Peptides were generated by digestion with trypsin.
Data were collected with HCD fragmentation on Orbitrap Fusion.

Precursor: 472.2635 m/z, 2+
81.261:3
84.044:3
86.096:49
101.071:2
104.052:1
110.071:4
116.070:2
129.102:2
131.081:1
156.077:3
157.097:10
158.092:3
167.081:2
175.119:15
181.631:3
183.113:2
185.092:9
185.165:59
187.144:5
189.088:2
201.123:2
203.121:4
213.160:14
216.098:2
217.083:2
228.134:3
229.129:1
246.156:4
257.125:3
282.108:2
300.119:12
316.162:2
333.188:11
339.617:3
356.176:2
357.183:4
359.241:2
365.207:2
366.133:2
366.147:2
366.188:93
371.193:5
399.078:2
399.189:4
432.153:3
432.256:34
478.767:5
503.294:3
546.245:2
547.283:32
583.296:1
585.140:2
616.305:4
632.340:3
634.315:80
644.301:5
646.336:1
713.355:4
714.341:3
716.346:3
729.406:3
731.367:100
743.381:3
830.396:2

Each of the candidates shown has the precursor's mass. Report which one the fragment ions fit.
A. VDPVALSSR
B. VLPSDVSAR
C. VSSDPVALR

B fits best. Matched fragment ions of the b and y series: 1 for A, 9 for B and 2 for C.

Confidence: 0.99
Assigned peaks:
imm(L/I)	86.096
int(PS-CO)	157.097
y1-NH3+	158.092
int(PS-H2O)	167.081
y1+	175.119
int(PS)	185.092
a2+	185.165
b2+	213.160
y2-NH3+	229.129
y2+	246.156
int(PSD-H2O)	282.108
int(PSD)	300.119
y3-NH3+	316.162
y3+	333.188
y7-H2O++	357.183
y7++	366.188
int(PSDV)	399.189
y4+	432.256
y5+	547.283
y6-H2O+	616.305
y6+	634.315
y7-H2O+	713.355
y7-NH3+	714.341
y7+	731.367